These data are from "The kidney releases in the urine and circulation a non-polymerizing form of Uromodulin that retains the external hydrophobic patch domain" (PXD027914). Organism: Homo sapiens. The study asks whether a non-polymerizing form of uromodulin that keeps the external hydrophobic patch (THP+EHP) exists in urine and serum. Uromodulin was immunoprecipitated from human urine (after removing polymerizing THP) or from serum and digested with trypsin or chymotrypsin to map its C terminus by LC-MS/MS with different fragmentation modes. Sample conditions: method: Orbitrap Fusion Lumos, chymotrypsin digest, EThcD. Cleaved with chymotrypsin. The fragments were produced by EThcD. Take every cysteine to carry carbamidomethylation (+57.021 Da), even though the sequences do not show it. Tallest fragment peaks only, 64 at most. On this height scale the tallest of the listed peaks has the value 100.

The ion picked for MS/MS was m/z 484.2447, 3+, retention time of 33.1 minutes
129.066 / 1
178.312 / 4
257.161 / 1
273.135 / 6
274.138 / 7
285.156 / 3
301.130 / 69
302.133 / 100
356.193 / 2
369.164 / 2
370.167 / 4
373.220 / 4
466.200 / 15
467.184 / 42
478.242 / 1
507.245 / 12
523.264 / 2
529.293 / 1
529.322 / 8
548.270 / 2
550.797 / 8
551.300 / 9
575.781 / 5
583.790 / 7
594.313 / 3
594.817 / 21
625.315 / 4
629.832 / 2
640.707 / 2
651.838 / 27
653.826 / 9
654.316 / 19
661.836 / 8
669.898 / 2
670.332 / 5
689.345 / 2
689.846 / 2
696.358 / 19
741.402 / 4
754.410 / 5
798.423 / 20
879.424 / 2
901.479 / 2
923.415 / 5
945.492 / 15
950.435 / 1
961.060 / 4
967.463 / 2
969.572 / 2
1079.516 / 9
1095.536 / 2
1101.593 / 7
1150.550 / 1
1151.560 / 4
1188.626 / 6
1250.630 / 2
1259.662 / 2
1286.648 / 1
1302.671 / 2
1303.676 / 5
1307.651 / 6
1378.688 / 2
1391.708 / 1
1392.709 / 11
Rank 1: GAGVARDPGFRSNF - 0.99
Chemical formula: C63H95N21O19
Monoisotopic mass: 1449.7113 Da
Error: +0.7 ppm
Explained intensity: 42%
Backbone bonds with an ion: 12 of 13
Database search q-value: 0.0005
Protein: N-acetylmuramoyl-L-alanine amidase (PGLYRP2, Q96PD5)
Residues: 305-318
Organism: Homo sapiens
Observed mass: 1449.712 Da
Order taken from the database: D7-P8
Peak identities:
- y4, 523.26
- y5, 670.33
- y9, 1095.54
- y9(2+), 548.27
- y10(2+), 583.79
- y12(2+), 661.84
- z4, 507.25
- z5, 654.32
- z8, 923.42
- z9, 1079.52
- z10, 1150.55
- z10(2+), 575.78
- z11(2+), 625.32
- z12(2+), 653.83
- z13(2+), 689.35
- b2, 129.07
- b4, 285.16
- b5, 356.19
- c5, 373.22
- c6, 529.32
- c8, 741.40
- c9, 798.42
- c10, 945.49
- c11, 1101.59
- c11(2+), 551.30
- c12, 1188.63
- c12(2+), 594.82
- c13, 1302.67
- c13(2+), 651.84
- z10+H, 1151.56
- z11+H, 1250.63
- z12+H, 1307.65
- z13+H, 1378.69
- a4, 257.16
- p-H2O(3+), 478.24
- z13(2+)+i, 689.85